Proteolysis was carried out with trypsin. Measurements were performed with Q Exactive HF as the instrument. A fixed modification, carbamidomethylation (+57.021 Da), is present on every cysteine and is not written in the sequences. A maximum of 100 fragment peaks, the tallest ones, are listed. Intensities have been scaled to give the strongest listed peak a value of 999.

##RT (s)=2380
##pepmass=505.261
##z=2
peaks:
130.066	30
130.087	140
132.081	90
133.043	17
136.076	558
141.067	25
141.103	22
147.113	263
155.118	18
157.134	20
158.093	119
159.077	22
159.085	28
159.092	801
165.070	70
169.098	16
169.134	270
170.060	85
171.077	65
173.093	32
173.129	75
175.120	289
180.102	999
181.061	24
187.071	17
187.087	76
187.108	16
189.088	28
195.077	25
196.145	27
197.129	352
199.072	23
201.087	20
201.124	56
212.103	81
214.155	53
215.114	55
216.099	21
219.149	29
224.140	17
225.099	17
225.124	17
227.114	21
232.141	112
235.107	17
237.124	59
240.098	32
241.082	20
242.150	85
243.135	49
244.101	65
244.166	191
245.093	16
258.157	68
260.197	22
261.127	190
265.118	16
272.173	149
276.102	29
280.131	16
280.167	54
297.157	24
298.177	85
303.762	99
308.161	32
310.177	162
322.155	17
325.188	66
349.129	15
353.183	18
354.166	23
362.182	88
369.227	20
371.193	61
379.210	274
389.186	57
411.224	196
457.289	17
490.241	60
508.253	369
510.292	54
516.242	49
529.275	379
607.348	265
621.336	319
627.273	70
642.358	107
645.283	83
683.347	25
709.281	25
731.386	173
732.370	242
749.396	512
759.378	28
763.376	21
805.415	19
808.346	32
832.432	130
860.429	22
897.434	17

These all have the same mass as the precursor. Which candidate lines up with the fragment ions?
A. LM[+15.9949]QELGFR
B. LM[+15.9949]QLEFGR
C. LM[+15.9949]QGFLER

Option B. Matched b and y ions stand at 6 for A, 8 for B and 5 for C.

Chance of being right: 99%
Ion assignments: y1-NH3 = 158.093, y1 = 175.120, b2-CH4SO = 197.129, y2-NH3 = 215.114, y2 = 232.141, b2 = 261.127, b3-CH4SO = 325.188, QLE-H2O internal = 353.183, y3-NH3 = 362.182, QLE internal = 371.193, y3 = 379.210, b3 = 389.186, y4-H2O = 490.241, y4 = 508.253, y5 = 621.336, y6-H2O = 731.386, y6-NH3 = 732.370, y6 = 749.396, y7-CH4SO = 832.432